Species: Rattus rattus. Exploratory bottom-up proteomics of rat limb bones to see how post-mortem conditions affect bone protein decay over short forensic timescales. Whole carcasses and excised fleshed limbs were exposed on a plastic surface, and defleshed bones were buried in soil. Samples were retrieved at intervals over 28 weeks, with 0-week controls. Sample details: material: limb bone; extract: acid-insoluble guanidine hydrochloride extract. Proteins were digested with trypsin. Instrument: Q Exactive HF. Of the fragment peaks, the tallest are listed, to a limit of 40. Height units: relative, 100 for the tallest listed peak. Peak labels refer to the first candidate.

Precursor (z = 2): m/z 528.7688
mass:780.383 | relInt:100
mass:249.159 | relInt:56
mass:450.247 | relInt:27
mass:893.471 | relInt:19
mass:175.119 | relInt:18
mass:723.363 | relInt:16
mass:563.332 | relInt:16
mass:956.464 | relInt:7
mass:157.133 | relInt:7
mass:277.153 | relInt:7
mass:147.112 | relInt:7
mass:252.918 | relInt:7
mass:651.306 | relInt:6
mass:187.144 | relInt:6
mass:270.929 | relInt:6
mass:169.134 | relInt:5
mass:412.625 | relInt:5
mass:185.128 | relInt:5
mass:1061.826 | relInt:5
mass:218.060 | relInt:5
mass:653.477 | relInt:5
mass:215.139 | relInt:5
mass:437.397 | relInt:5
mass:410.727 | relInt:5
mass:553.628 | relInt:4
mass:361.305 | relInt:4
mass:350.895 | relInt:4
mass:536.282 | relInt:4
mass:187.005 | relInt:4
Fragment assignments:
* 175.119 = y1 +R
* 450.247 = y4 +GAF
* 563.332 = y5 +L
* 723.363 = y6 +C(cam)
* 780.383 = y7 +G
* 893.471 = y8 +L
* 277.153 = b2 +YL
* 249.159 = a2
* 218.060 = int. GC(cam)
Peptide: YLGC(cam)LGAFR (confident, 99%)
Molecular formula: C48H73N13O12S | Calculated monoisotopic mass: 1055.5222 Da | Precursor mass error: +0.8 ppm | Share of listed intensity explained: 71% | Bonds covered: 6 of 8 | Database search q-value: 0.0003 | Neutral mass: 1055.523 Da | Order not shown by the fragments: G6-F8